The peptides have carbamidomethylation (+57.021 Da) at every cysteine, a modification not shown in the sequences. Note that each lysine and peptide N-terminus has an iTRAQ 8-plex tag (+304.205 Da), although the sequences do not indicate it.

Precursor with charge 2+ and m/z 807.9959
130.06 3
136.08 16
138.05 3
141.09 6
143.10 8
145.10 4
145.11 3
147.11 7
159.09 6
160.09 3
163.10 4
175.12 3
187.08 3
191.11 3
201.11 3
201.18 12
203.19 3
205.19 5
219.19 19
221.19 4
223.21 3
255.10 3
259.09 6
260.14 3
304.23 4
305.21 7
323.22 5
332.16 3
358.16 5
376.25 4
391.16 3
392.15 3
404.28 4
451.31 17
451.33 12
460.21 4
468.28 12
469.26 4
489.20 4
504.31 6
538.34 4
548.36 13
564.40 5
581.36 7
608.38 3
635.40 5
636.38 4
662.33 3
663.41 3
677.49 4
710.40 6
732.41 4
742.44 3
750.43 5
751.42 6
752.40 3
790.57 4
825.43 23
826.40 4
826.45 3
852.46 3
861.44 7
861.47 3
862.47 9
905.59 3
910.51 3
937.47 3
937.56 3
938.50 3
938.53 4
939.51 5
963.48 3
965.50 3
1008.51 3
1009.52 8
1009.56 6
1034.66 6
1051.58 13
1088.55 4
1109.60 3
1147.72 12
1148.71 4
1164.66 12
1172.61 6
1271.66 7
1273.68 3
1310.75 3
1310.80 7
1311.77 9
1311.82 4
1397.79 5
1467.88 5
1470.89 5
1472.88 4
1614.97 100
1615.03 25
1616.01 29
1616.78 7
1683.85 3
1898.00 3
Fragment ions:
451.31: y1
564.40: y2
677.49: y3
790.57: y4
905.59: y5
1034.66: y6
1147.72: y7
468.28: b1
581.36: b2
710.40: b3
825.43: b4
938.50: b5
1051.58: b6
1164.66: b7
910.51: a5
358.16: internal-IED
136.08: Imm-Y
Candidate: YIEDILLK 99%
Modifications: only the fixed ones; Monoisotopic mass: 1613.9854 Da; Error: -5.0 ppm; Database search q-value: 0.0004; Observed mass: 1613.977 Da; Order taken from the database: none

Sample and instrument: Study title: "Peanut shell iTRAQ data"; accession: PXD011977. Source species: Arachis hypogaea. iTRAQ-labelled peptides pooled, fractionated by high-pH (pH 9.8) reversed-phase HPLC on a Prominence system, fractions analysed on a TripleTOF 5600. Sample conditions: run type: fraction series; material: shell; extract: high-pH reversed-phase peptide fraction; itraq channels: mixed treatment conditions. The peptides come from proteins digested with trypsin. Run on TripleTOF 5600.